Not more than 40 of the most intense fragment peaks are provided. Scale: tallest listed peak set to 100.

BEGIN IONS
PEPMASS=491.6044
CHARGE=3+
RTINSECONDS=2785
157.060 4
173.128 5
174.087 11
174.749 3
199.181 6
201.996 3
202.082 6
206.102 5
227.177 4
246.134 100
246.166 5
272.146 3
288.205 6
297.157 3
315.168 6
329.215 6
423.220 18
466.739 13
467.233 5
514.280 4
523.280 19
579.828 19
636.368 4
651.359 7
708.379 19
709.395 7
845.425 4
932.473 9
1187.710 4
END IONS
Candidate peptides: {"NSLLLSHGPHELR": "99%"}
Formula: C64H105N21O19 | Monoisotopic mass: 1471.7896 Da | Precursor error: +1.2 ppm | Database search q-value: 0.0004 | Protein match: Vitellogenin domain-containing protein (RvY_01091-1, A0A1D1UL60) | Position in protein: 1384-1396
Annotation: a2 at 174.087, int. LL-28 at 199.181, b2 at 202.082, int. LL at 227.177, y2 at 288.205, b3-18 at 297.157, b3 at 315.168, y7(2+) at 423.220, y8(2+) at 466.739, y9-18(2+) at 514.280, y9(2+) at 523.280, y10(2+) at 579.828, y11(2+) at 636.368, y5 at 651.359, y6 at 708.379, y7 at 845.425, y8 at 932.473

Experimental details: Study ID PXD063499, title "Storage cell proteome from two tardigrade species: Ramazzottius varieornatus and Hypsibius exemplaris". The study covers Ramazzottius varieornatus and Hypsibius exemplaris. Experimental condition: material: storage cells; treatment: starved 48 h. The protease here was trypsin. Mass spectrometer Orbitrap Exploris 480, fragmentation HCD.